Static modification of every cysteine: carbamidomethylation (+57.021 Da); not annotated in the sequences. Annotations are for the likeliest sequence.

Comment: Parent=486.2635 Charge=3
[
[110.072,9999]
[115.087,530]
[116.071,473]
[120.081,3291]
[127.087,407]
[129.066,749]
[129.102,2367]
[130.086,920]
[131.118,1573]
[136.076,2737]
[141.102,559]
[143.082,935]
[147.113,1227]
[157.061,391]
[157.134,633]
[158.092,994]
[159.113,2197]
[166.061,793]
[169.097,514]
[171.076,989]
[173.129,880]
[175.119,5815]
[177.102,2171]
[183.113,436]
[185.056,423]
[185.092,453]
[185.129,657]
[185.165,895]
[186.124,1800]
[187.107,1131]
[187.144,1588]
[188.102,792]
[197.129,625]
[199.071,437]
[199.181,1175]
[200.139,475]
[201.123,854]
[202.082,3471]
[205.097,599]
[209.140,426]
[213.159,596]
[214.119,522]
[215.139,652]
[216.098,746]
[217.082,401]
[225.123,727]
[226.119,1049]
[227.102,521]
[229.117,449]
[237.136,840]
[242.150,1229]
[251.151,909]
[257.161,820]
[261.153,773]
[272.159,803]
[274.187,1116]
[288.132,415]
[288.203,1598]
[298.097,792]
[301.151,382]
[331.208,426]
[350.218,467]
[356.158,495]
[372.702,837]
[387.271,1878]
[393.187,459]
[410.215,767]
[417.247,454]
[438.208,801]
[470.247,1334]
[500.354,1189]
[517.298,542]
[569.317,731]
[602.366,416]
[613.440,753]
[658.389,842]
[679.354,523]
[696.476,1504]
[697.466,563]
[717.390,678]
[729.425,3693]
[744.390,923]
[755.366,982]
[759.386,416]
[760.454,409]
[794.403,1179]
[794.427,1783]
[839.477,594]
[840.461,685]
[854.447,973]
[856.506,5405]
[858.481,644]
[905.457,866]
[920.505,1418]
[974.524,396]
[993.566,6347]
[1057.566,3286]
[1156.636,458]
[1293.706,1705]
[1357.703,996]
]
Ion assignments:
| m/z | ion |
|---|---|
| 175.119 | y1 +R |
| 274.187 | y2 +V |
| 387.271 | y3 +I |
| 500.354 | y4 +L |
| 613.440 | y5 +L |
| 920.505 | y7 +CM[Oxidation] |
| 1057.566 | y8 +H |
| 1156.636 | y9 +V |
| 1357.703 | y11 +SN |
| 679.354 | y11^2 |
| 187.107 | b2 +VS |
| 301.151 | b3 +N |
| 158.092 | y1-17 |
| 257.161 | y2-17 |
| 696.476 | y6-64 |
| 856.506 | y7-64 |
| 993.566 | y8-64 |
| 1293.706 | y11-64 |
| 169.097 | b2-18 |
| 159.113 | a2 |
| 438.208 | internal-SNVH |
| 110.072 | Imm-H |
Likeliest peptide: VSNVHCM[Oxidation]LLIVR - 0.99
PTMs: oxidation on M7
Matched intensity: 41%
Backbone bonds with an ion: 10 of 11
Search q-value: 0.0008
Neutral mass: 1455.769 Da
Stretches of unproven order: C6-M7

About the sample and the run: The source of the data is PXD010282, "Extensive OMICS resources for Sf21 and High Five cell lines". Species in the dataset: Spodoptera frugiperda and Trichoplusia ni. Conditions of this sample: strain: Sf21; material: cells; extract: tryptic peptides, high pH reversed-phase prefractionated; method: MaxQuant Andromeda peak list, HCD FTMS. Protease used: trypsin. Multiply charged fragments may be listed at their singly charged m/z, since the data were charge-deconvoluted.